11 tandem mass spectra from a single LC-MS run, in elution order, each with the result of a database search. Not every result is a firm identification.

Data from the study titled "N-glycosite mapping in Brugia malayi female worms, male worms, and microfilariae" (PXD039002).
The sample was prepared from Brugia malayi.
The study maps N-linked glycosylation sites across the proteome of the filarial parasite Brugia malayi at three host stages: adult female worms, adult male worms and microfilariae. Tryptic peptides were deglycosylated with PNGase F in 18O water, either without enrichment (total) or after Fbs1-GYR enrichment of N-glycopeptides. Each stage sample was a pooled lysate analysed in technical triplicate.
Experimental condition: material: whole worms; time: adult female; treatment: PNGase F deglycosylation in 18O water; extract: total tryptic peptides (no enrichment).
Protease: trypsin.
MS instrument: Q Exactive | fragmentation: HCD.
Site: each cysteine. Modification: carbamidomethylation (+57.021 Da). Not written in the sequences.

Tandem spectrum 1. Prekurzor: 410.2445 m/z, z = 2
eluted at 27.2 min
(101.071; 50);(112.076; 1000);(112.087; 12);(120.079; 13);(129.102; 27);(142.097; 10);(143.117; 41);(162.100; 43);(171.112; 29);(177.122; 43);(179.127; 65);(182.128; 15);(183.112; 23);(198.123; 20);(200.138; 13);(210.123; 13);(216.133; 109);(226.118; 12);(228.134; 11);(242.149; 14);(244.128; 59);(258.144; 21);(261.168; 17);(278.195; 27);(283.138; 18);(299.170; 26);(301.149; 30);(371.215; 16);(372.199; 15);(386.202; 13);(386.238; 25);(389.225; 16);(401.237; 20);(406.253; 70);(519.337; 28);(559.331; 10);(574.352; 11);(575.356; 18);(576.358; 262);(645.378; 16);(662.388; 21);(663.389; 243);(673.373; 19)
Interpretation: unidentified

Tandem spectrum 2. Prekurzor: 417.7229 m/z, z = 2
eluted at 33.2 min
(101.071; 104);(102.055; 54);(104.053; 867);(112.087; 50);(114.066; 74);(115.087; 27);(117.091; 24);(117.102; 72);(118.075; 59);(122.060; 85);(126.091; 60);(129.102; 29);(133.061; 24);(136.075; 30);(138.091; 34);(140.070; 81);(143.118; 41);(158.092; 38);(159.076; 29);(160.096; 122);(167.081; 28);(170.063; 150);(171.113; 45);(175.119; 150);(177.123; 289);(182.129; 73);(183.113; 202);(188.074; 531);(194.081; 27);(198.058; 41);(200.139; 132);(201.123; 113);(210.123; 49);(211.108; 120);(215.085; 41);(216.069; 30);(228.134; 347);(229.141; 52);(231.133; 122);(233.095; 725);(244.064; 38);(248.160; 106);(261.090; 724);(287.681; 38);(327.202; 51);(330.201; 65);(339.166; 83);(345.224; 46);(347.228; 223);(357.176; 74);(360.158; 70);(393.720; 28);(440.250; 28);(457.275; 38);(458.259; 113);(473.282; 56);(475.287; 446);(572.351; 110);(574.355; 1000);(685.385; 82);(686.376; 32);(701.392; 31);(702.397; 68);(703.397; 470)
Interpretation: MEVQVAR selected as M+2 - 98%
Bond coverage: 5 of 6
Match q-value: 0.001
Peak identities: immonium Q at 101.07, immonium E at 102.06, immonium M at 104.05, immonium R-NH3 at 112.09, y1-NH3 at 158.09, y1 at 175.12, a2 at 233.10, b2 at 261.09, internal-VQV at 327.20, internal-EVQ-H2O at 339.17, y3 at 345.22, internal-EVQ at 357.18, b3 at 360.16, y4 at 473.28, y5 at 572.35, y6 at 701.39, y6 iso1 at 702.40, y6 iso2 at 703.40

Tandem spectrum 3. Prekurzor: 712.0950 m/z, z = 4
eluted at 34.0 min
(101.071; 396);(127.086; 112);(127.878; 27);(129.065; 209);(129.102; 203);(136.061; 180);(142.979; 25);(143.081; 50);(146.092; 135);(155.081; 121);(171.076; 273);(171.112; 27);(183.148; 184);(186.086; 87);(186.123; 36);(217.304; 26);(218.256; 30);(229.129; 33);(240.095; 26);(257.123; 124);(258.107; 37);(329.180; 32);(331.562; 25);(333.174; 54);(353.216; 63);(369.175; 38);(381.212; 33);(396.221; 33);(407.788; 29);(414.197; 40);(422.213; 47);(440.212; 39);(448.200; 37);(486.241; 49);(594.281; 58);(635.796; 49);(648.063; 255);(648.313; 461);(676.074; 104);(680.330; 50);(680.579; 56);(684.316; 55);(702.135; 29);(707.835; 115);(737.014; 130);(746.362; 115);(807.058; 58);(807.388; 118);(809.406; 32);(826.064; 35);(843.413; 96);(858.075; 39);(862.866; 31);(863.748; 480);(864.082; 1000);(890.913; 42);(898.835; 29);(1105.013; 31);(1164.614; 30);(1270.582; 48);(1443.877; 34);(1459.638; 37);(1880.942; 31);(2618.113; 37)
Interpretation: AGQP[+15.9949]GPIGDAGKP[+15.9949]GSVGPP[+15.9949]GEAGPP[+15.9949]GKDGEK - 35%; else other - 65%
Peak identities: a2 at 101.07, b2 at 129.07, y1-H2O at 129.10, a3 at 229.13, b3-NH3 at 240.10, b3 at 257.12, internal-P[+15.9949]GS at 258.11, y3 at 333.17, internal-P[+15.9949]GPI at 381.21, internal-PP[+15.9949]GK at 396.22, internal-P[+15.9949]GKD at 414.20, y8++ at 422.21, y4 at 448.20, y10++ at 486.24, y19+++ at 594.28, y13++ at 635.80, y28++++ at 648.06, y28++++ iso1 at 648.31, y14++ at 684.32, prec-NH3++++ at 707.84, y24+++ at 737.01, y7 at 746.36, y26+++ at 807.06, y26+++ iso1 at 807.39, y27+++ at 826.06, y8 at 843.41, y28+++ at 863.75, y28+++ iso1 at 864.08, y19++ at 890.91, y24++ at 1105.01, y13 at 1270.58

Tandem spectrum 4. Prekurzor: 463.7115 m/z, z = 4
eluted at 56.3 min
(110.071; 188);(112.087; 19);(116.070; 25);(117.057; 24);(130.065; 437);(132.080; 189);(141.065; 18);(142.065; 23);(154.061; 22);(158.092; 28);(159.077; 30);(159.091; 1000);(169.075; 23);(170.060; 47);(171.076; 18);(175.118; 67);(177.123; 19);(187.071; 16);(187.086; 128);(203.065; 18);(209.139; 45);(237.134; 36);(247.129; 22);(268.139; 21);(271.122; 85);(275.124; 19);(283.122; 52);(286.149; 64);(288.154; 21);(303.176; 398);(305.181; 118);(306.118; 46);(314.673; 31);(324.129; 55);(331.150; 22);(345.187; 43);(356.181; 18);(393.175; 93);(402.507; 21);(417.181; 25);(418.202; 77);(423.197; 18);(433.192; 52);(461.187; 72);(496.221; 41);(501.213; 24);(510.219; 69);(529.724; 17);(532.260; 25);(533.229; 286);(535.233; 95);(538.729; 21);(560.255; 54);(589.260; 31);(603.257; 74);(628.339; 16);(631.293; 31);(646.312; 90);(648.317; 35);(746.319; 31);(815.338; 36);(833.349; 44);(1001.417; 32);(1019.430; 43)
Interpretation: GEHHVADSWWIDDQR selected as M+1 - 99%
Bond coverage: 13 of 14
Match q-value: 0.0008
Peak identities: immonium H at 110.07, immonium R-NH3 at 112.09, y1-NH3 at 158.09, a2 at 159.08, immonium W at 159.09, y1 at 175.12, b2 at 187.07, internal-DS at 203.07, internal-HV-CO at 209.14, internal-HV at 237.13, internal-HH-CO at 247.13, internal-HH at 275.12, y2-NH3 at 286.15, y2 at 303.18, b3-H2O at 306.12, b3 at 324.13, b10+++ at 402.51, b8++ at 417.18, y3 at 418.20, internal-HVAD at 423.20, a4 at 433.19, b4 at 461.19, b9-H2O++ at 501.21, b9++ at 510.22, a5 at 532.26, y4 at 533.23, b5 at 560.26, b10++ at 603.26, b6 at 631.29, y5 at 646.31, b7 at 746.32, b8-H2O at 815.34, b8 at 833.35, b9-H2O at 1001.42, b9 at 1019.43

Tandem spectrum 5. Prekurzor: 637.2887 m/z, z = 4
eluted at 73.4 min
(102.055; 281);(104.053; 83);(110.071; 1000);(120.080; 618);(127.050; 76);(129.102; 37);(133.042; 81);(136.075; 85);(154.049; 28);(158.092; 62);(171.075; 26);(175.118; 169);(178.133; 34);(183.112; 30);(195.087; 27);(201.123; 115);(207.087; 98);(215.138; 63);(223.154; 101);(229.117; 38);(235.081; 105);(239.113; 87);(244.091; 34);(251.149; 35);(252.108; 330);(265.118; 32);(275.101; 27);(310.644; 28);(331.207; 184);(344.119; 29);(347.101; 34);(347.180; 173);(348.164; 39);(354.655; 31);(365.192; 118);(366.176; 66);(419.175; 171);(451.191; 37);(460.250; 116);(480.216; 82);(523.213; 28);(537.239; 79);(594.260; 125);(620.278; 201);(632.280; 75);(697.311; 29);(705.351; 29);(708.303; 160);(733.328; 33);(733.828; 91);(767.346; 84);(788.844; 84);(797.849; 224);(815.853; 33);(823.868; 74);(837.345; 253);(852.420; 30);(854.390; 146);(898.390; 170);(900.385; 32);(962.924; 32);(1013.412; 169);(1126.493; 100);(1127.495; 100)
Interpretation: HNLN[+0.9840]GGNELETTHIDMFCEGVR selected as M+2 - 90%
Bond coverage: 18 of 21
Peak identities: immonium E at 102.06, immonium M at 104.05, immonium H at 110.07, immonium F at 120.08, immonium C(cam) at 133.04, y1-NH3 at 158.09, y1 at 175.12, internal-LN[+0.9840]-CO at 201.12, internal-HI-CO at 223.15, internal-LN[+0.9840] at 229.12, b2-NH3 at 235.08, internal-TH at 239.11, internal-NE at 244.09, internal-HI at 251.15, b2 at 252.11, y5++ at 310.64, y3 at 331.21, internal-N[+0.9840]GGN at 344.12, internal-CEG at 347.10, b3-H2O at 347.18, b3-NH3 at 348.16, b7++ at 354.66, b3 at 365.19, internal-HID at 366.18, b8++ at 419.18, y4 at 460.25, b4 at 480.22, b5 at 537.24, b6 at 594.26, y5 at 620.28, y10++ at 632.28, b7 at 708.30, y12++ at 733.33, y12++ iso1 at 733.83, y6 at 767.35, y13-H2O++ at 788.84, y13++ at 797.85, b15++ at 823.87, b8 at 837.35, y14++ at 854.39, y7 at 898.39, b17++ at 962.92, y8 at 1013.41, y9 at 1126.49, y9 iso1 at 1127.50

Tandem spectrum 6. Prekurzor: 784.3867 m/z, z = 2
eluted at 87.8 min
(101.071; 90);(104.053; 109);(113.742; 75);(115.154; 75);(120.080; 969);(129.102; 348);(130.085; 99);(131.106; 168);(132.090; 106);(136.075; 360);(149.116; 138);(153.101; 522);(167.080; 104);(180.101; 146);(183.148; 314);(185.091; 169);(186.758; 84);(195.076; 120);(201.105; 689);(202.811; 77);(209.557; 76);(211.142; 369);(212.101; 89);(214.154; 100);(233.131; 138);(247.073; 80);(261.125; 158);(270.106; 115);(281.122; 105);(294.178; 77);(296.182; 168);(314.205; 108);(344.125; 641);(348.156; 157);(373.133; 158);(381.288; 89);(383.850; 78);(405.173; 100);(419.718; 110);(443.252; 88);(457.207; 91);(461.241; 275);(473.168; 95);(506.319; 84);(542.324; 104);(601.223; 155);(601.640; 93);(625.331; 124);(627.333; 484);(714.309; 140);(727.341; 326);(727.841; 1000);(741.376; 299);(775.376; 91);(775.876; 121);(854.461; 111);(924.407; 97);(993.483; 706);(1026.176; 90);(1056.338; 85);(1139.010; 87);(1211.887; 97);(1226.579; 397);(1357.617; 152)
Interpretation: LPMDEQINPSFFK selected as M+2 - 45%; else LPMDEQIN[+0.9840]PSFFK selected as M+1 - 10%; else other - 45%
The 1 Da shift has two readings: isotope or deamidation.
Peak identities for the leading candidate: immonium Q at 101.07, immonium M at 104.05, immonium F at 120.08, y1-H2O at 129.10, y1-NH3 at 130.09, a2 at 183.15, b2 at 211.14, y2 at 294.18, b4 at 457.21, y5 at 625.33, b6 at 714.31, b8-NH3 at 924.41

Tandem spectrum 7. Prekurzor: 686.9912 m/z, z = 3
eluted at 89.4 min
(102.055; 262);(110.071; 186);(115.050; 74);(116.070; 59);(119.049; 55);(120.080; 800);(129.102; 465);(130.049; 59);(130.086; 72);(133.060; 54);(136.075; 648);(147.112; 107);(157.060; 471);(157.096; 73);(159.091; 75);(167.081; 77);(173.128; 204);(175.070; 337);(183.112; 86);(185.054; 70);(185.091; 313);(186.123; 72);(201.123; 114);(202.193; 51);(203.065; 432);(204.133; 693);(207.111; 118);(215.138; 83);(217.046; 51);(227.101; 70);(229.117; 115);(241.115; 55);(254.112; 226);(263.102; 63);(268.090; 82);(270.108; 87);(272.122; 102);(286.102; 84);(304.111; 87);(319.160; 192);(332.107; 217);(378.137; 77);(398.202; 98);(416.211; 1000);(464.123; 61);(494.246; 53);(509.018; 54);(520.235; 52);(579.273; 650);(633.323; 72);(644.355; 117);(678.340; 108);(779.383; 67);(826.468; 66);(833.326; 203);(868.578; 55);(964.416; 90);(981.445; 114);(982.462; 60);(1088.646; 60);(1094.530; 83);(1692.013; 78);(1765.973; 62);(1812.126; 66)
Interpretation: SDEPSSFTLIDSTVYPDGK selected as M+1 - 99%
Bond coverage: 11 of 18
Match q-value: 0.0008
Source protein: Major antigen (Bma-lfi-1.2, A0A4E9EQ38)
Location: 250-268
Peak identities: immonium E at 102.06, immonium F at 120.08, y1-H2O at 129.10, y1-NH3 at 130.09, immonium Y at 136.08, y1 at 147.11, internal-PS-CO at 157.10, internal-PS-H2O at 167.08, internal-TV-CO at 173.13, a2 at 175.07, internal-TV-H2O at 183.11, b2-H2O at 185.05, internal-PS at 185.09, y2-H2O at 186.12, internal-TV at 201.12, b2 at 203.07, y2 at 204.13, internal-TL at 215.14, internal-EP at 227.10, internal-ID at 229.12, internal-PSS-H2O at 254.11, internal-PDG at 270.11, internal-PSS at 272.12, a3 at 304.11, y3 at 319.16, b3 at 332.11, y4-H2O at 398.20, y4 at 416.21, internal-PSSFT at 520.24, y5 at 579.27, internal-PSSFTL at 633.32, y6 at 678.34, y7 at 779.38, b8-H2O at 833.33, b9 at 964.42, y9 at 981.45, y10 at 1094.53

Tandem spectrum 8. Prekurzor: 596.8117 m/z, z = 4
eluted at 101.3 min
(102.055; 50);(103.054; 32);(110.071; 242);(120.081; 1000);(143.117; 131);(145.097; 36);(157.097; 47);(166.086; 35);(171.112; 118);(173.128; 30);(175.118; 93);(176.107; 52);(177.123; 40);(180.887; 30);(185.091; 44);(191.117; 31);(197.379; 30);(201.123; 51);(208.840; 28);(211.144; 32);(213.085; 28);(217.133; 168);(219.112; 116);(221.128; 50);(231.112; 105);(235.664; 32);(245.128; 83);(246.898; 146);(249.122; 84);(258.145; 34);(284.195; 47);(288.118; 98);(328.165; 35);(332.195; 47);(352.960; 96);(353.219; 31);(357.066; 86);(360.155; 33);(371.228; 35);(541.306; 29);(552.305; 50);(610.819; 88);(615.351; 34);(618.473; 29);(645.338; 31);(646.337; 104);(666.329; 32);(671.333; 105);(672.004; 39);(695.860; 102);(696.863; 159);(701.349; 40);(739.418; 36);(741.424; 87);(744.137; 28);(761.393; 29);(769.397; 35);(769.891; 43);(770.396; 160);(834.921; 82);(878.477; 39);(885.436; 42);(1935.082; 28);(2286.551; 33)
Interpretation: LGISPFTEFTADINHSLQHVR selected as M+2 - 99%
Bond coverage: 10 of 20
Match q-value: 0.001
Source protein: Bm3342 (Bm3342, A0A1P6BXG4)
Location: 114-134
Peak identities: immonium E at 102.06, immonium H at 110.07, immonium F at 120.08, a2 at 143.12, internal-SP-CO at 157.10, b2 at 171.11, internal-IS-CO at 173.13, y1 at 175.12, internal-SP at 185.09, internal-IS at 201.12, internal-PF-CO at 217.13, internal-FT-CO at 221.13, internal-FT-H2O at 231.11, internal-PF at 245.13, internal-FT at 249.12, internal-GIS at 258.15, b3 at 284.20, internal-TAD at 288.12, b4-H2O at 353.22, b4 at 371.23, y9++ at 552.31, b6 at 615.35, y11++ at 645.34, y17+++ at 671.33, y12++ at 695.86, y6 at 739.42, y13++ at 769.40

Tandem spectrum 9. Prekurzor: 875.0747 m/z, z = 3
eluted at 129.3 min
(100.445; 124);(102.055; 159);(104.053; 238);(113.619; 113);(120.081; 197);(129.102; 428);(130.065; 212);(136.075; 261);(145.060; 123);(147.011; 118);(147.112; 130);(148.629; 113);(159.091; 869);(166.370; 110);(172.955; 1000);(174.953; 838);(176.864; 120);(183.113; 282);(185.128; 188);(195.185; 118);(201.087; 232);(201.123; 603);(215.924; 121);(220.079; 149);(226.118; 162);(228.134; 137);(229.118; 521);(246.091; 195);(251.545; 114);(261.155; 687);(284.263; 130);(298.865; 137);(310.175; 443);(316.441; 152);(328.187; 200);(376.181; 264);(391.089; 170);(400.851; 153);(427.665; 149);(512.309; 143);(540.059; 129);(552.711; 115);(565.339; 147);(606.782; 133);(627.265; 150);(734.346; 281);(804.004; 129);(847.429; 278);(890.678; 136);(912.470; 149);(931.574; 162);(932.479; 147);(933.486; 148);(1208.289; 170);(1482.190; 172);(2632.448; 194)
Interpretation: EVVALAEEWANMTDSEIMNIDNK selected as M+1 - 90%
Bond coverage: 8 of 22
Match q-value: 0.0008
Peak identities: a1 at 102.06, immonium M at 104.05, y1-H2O at 129.10, y1 at 147.11, immonium W at 159.09, a2 at 201.12, b2 at 229.12, y2 at 261.16, b3-H2O at 310.18, b3 at 328.19, y3 at 376.18, b5 at 512.31, b6-H2O at 565.34, y6 at 734.35, y7 at 847.43

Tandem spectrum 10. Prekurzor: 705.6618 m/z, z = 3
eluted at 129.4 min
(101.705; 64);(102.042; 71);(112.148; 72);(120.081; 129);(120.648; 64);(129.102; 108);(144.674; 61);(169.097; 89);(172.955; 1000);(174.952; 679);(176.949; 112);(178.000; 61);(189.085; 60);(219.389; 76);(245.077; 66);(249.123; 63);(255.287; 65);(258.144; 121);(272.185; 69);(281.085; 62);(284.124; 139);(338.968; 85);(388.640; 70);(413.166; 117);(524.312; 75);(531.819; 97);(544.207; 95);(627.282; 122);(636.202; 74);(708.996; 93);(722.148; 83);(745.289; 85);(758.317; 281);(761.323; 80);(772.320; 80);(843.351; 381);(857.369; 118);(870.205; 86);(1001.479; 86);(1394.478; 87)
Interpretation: VPADEMEALATNLMGM[+15.9949]FEK selected as M+2 - 60%; else other - 40%
Peak identities: immonium F at 120.08, y1-H2O at 129.10, y2-H2O at 258.14, internal-PAD at 284.12, internal-PADE at 413.17, internal-PADEM at 544.21, y5 at 627.28, y6 at 758.32, b7 at 772.32, b8 at 843.35, y15-NH3++ at 857.37

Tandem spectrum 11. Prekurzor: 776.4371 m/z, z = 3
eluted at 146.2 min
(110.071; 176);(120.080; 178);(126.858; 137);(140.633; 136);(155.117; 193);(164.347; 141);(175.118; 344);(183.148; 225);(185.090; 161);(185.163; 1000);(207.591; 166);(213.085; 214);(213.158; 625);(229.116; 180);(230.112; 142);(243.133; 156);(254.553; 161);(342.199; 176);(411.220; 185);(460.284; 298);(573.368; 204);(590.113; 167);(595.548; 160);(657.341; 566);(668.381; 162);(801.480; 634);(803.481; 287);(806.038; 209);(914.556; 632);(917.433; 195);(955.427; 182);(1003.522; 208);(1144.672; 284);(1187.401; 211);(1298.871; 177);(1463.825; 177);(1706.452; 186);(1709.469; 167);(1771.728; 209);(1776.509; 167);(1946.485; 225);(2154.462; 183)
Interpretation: VLESIDPLSDLTQLDILTAIR selected as M+2 - 90%
Bond coverage: 8 of 20
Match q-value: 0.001
Source protein: dynamin GTPase (Bma-drp-1, A0A1I9G0N1)
Location: 413-433
Peak identities: y1 at 175.12, internal-DP-CO at 185.09, a2 at 185.16, internal-DP at 213.09, b2 at 213.16, internal-ID at 229.12, internal-TQ at 230.11, internal-LE at 243.13, b3 at 342.20, b4-H2O at 411.22, y4 at 460.28, y5 at 573.37, b6 at 657.34, y7 at 801.48, y8 at 914.56